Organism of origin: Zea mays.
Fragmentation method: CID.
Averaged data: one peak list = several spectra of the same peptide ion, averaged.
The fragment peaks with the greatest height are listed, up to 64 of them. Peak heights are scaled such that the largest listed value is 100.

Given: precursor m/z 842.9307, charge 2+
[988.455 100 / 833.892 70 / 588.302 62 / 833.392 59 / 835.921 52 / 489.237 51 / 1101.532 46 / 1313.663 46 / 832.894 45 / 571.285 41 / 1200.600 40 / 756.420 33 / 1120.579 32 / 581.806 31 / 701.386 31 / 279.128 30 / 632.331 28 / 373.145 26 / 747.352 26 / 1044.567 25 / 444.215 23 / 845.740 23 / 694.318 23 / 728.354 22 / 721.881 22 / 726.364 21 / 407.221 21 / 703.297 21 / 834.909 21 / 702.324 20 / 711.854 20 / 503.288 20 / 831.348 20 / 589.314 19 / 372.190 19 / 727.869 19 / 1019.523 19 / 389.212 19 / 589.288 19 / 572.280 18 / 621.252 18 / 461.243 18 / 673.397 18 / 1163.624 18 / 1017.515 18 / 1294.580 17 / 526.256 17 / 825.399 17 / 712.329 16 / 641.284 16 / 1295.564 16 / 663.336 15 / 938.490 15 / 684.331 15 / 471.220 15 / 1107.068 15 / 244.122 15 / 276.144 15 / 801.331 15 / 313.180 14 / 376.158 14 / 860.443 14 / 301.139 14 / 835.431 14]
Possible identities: {"AGDKPGDALLDEWLGK": "very high"}
Modified residues: none; Molecular formula: C75H117N19O25; Calculated monoisotopic mass: 1683.8468 Da; Share of listed intensity explained: 21%; Residues whose order the peaks leave open: A1-K4, P5-G6, W13-K16
Fragment ions: 1313.663 is y12 | 571.285 is y10-H2O²⁺ | 632.331 is y5 | 747.352 is y6 | 1044.567 is y9 | 694.318 is b8-H2O | 503.288 is y4 | 372.190 is b4 | 461.243 is b10-NH3²⁺ | 526.256 is b6 | 825.399 is b9 | 712.329 is b8 | 641.284 is b7 | 938.490 is b10 | 684.331 is a8 | 860.443 is y7